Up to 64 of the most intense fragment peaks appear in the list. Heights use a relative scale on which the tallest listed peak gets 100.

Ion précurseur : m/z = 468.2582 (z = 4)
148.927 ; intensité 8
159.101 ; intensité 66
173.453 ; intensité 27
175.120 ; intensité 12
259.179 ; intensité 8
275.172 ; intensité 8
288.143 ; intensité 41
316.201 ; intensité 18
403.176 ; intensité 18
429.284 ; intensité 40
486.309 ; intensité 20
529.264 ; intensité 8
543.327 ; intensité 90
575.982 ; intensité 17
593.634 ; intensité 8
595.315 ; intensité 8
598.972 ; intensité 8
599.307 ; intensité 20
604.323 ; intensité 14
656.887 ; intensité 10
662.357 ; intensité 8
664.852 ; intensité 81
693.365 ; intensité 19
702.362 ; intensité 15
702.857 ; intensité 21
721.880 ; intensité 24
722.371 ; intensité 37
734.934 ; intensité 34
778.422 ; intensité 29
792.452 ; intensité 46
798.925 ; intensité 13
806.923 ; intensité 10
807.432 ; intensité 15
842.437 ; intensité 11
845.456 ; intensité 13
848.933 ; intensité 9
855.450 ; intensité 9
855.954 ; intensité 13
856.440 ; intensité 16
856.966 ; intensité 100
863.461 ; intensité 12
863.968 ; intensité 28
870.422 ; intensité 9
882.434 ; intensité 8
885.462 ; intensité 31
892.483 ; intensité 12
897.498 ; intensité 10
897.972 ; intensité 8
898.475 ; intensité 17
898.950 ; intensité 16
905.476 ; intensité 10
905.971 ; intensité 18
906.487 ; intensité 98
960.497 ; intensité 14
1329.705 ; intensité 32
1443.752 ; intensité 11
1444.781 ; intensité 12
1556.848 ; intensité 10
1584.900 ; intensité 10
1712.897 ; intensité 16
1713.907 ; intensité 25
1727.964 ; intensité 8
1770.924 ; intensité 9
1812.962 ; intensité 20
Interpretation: AGLGLGGRPPPQPPRDER
Confidence: 99%
Other contenders: none close
PTMs: none
Calculated mass: 1868.9969 Da
Precursor error: +3.6 ppm
Intensity explained: 56%
Bonds covered: 10 of 17
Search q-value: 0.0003
Measured neutral mass: 1869.004 Da
Stretches of unproven order: A1-G2, R8-P14
Peaks accounted for:
z1 159.101
y1 175.120
c3 259.179
z2 288.143
c4 316.201
z3 403.176
c5 429.284
c6 486.309
c7 543.327
z16(3+) 575.982
c14(2+) 656.887
z11(2+) 664.852
z12(2+) 693.365
z13(2+) 721.880
c15(2+) 734.934
z14(2+) 778.422
c16(2+) 792.452
z15(2+) 806.923
z15(2+) 13C 807.432
c17(2+) 856.966
z16(2+) 863.461
z11+H 1329.705
z13+H 1443.752
c17 1712.897
c17 13C 1713.907

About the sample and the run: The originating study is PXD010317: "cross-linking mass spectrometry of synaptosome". Sample species: Mus musculus. The sample: run type: fraction series; strain: C57BL/6; material: cerebellum; extract: synaptosome fraction; treatment: DSSO cross-linking; fraction: SCX fraction 19. Proteolysis: trypsin. Peptides were fragmented with ETD and the spectra were recorded on LTQ Orbitrap Elite.